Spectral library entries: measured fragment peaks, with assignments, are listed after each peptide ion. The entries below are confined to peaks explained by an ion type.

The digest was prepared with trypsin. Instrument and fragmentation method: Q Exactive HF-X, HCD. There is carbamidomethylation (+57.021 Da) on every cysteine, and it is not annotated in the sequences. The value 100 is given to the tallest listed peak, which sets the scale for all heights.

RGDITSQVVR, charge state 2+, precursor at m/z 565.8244
157.11	11	y1-H2O
158.09	10	y1-NH3
175.12	63	y1
257.16	15	y2-NH3
263.14	13	b5-H2O++
329.16	44	b3
543.30	10	b5
556.82	20	precursor-H2O++
557.31	100	precursor-NH3++
689.40	10	y6
758.39	22	b7
802.49	34	y7
857.46	20	b8
928.53	10	a9
956.53	23	b9
974.54	18	y9
Confidence: 0.99

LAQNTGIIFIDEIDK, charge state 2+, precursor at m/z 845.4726
101.07	86	immonium Q
120.08	95	immonium F
129.10	25	y1-H2O
147.11	28	y1
157.14	56	a2
185.13	59	b2
262.14	27	y2
284.20	19	int(GII)
313.19	42	b3
504.27	29	y4
619.30	43	y5
680.38	17	b7-H2O
681.37	20	b7-NH3
732.39	34	y6
744.40	31	y13-H2O++
879.46	90	y7
992.54	100	y8
1105.62	18	y9
1162.65	73	y10
1263.70	45	y11
1360.72	17	y12-NH3
1377.74	46	y12
Confidence: 0.99

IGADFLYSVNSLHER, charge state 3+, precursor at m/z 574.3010
120.08	63	immonium F
136.08	68	immonium Y
143.12	16	a2
171.11	62	b2
173.13	18	int(SL-CO)
175.12	22	y1
201.13	30	int(SL)
214.16	100	a3
233.17	19	int(FL-CO)
235.11	14	int(DF-CO)
242.15	44	b3
244.10	28	int(GAD)
261.16	16	int(FL)
263.11	20	int(DF)
301.15	11	int(SVN)
304.16	15	y2
334.14	18	int(ADF)
357.18	18	b4
376.19	16	int(DFL)
391.17	21	int(GADF)
441.22	29	y3
471.25	17	y8++
476.26	21	a5
504.25	26	b5
552.78	33	y9++
554.31	12	y4
609.33	18	y10++
641.34	27	y5
755.39	69	y6
804.40	25	y14++
854.46	32	y7
941.49	97	y8
1104.56	92	y9
1217.64	17	y10
Confidence: 0.99

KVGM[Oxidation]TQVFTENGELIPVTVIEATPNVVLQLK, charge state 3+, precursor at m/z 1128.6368
129.10	30	y1-H2O
147.11	6	y1
169.14	19	int(PV-CO)
197.13	22	int(PV)
201.13	7	int(VT)
243.14	6	int(EL)
260.20	11	y2
280.17	49	int(PVT-H2O)
298.18	37	int(PVT)
301.12	8	int(ENG)
311.18	6	int(PNV)
388.26	13	y3
397.25	36	int(PVTV)
410.25	6	int(PNVV)
414.20	7	int(NGEL)
501.35	24	y4
510.34	25	int(PVTVI)
600.42	13	y5
639.38	24	int(PVTVIE)
651.40	6	int(PNVVLQ)
654.82	12	b12++
661.35	9	b6
710.84	14	b13-NH3++
719.35	38	b13++
760.41	20	b7
766.88	13	b14-H2O++
767.38	16	b14-NH3++
775.89	29	b14++
823.43	8	b15-H2O++
832.43	17	b15++
852.03	8	y16-H2O++
861.02	17	y16++
907.48	16	b8
910.58	100	y8
1008.53	7	b9
1011.63	60	y9
1021.55	6	b19-H2O++
1082.67	52	y10
1137.58	10	b10
1193.71	6	y11-H2O
1211.72	59	y11
1324.80	56	y12
1437.69	11	b13
1524.92	13	y14
1550.77	15	b14
1599.86	10	b15-CH4SO
1646.84	5	b15-NH3
1663.86	63	b15
1721.04	44	y16
Confidence: 0.99

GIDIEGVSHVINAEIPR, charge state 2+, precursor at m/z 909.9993
110.07	9	immonium H
143.12	15	a2
171.12	13	b2
175.12	11	y1
201.13	14	int(ID-CO)
213.16	15	int(VI)
229.12	18	int(ID)
243.14	11	int(IE)
255.15	12	y2-NH3
272.18	52	y2
286.14	56	b3
342.21	10	int(IDI)
371.23	18	a4
385.26	24	y3
399.23	13	b4
415.19	17	int(DIEG)
528.27	8	b5
568.32	14	y10++
585.34	9	y5
646.37	31	y12++
656.37	8	a7
666.36	9	b7-H2O
684.37	11	b7
699.39	33	y6
710.89	20	y13++
767.44	33	y14++
812.47	53	y7
824.95	23	y15++
901.00	19	precursor-H2O++
1007.53	29	b10
1048.60	48	y9
1120.61	14	b11
1135.64	100	y10
1216.64	11	b12-H2O
1234.70	13	y11
1420.77	32	y13
1434.74	12	b14
1547.82	11	b15
Confidence: 0.99

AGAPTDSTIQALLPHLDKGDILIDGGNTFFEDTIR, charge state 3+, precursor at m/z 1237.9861
129.07	15	b2
175.12	29	y1
200.11	17	b3
296.13	16	int(PTD-H2O)
314.14	60	int(PTD)
389.26	45	y3
401.17	19	int(PTDS)
504.29	24	y4
513.23	29	b6
683.30	19	b8-H2O
701.32	18	b8
780.40	23	y6
796.40	37	b9-H2O
814.40	35	b9
927.48	37	y7
942.46	19	b10
1001.53	17	b20++
1013.49	21	b11
1114.60	21	b22++
1126.58	34	b12
1171.62	49	y32+++
1199.57	17	y10
1228.65	38	b24++
1232.30	21	precursor-NH3+++
1256.61	100	y11
1293.69	39	y23++
1294.19	70	y23++ M+1
1350.21	16	y24++
1371.63	70	y12
1385.75	25	y25++
1386.24	55	y25++ M+1
1441.25	24	y26-NH3++
1441.74	47	y26-NH3++ M+1
1449.77	22	y26++
1450.26	56	y26++ M+1
1484.72	44	y13
1597.80	26	y14
Confidence: 0.99